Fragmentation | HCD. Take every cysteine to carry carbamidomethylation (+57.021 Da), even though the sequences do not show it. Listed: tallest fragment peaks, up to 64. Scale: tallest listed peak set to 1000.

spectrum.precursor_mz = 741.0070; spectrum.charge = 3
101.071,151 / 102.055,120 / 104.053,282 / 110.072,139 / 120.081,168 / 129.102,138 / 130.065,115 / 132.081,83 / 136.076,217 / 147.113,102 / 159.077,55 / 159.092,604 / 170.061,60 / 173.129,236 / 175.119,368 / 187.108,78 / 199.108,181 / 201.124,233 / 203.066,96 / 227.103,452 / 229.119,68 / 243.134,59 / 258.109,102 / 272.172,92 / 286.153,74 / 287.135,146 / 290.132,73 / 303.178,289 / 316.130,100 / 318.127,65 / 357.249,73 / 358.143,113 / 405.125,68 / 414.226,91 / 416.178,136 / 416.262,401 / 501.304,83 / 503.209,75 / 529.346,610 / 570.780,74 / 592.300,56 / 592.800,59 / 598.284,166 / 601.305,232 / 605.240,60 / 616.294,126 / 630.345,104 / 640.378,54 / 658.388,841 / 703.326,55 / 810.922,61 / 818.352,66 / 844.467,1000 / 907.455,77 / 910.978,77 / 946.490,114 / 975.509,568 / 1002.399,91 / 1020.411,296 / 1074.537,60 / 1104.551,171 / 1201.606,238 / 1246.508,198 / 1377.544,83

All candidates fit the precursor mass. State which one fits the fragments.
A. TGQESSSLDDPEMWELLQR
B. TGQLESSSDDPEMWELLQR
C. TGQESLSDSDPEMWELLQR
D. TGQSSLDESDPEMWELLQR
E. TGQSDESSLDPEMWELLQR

TGQESLSDSDPEMWELLQR (C).

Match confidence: 99%
What each peak is: y6+ = 844.467; y5+ = 658.388; y4+ = 529.346; immonium W = 159.092; y7+ = 975.509; internal PE = 227.103; y3+ = 416.262; y1+ = 175.119; b10+ = 1020.411; y2+ = 303.178; immonium M = 104.053; y9+ = 1201.606; internal SL-CO = 173.129; internal SL = 201.124; y9++ = 601.305; b12+ = 1246.508; internal PE-CO = 199.108; y8+ = 1104.551; b6-H2O+ = 598.284; immonium Q = 101.071; b3+ = 287.135; b4+ = 416.178; b6+ = 616.294; immonium E = 102.055; internal PEM = 358.143; internal QE = 258.109; internal WE = 316.130; internal SD = 203.066; y6-NH3++ = 414.226; b10-H2O+ = 1002.399; b13+ = 1377.544; b5+ = 503.209; y2-NH3+ = 286.153; internal MW-CO = 290.132; internal SDSD = 405.125; b8+ = 818.352; internal MW = 318.127; y9-H2O++ 13C = 592.800; internal EL = 243.134; y9-H2O++ = 592.300; b2+ = 159.077; b7+ = 703.326; y5-H2O+ = 640.378